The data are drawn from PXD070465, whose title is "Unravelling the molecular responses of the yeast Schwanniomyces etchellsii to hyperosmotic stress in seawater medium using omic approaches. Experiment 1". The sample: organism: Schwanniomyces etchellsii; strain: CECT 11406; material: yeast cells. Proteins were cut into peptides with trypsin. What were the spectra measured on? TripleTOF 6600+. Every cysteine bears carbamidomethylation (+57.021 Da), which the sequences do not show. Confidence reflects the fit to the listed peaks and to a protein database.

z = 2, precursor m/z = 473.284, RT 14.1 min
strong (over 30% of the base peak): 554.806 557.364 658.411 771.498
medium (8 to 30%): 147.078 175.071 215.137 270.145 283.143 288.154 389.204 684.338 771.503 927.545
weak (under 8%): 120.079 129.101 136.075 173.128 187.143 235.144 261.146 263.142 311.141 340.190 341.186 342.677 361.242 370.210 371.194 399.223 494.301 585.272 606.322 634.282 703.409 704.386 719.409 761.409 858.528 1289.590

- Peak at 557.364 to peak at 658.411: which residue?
  For a gap of 101.047, the match is threonine (T), with residue mass 101.048.

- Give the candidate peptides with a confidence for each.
  SSITPVTIK - secure

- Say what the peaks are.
  361.242 y3, 557.364 y5, 658.411 y6, 771.498 y7, 858.528 y8, 175.071 b2, 288.154 b3, 389.204 b4, 129.101 y1-H2O, 270.145 b3-H2O, 371.194 b4-H2O, 147.078 a2, 187.143 int. IT-CO, 215.137 int. IT, 399.223 int. SITP

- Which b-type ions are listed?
  b2, b3 and b4.

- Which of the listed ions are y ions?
  y3, y5, y6, y7 and y8.

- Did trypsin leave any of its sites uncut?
  No missed cleavages.

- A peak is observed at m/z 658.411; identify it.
  m/z 658.411 = y6; the last 6 residues (TPVTIK), charge 1+.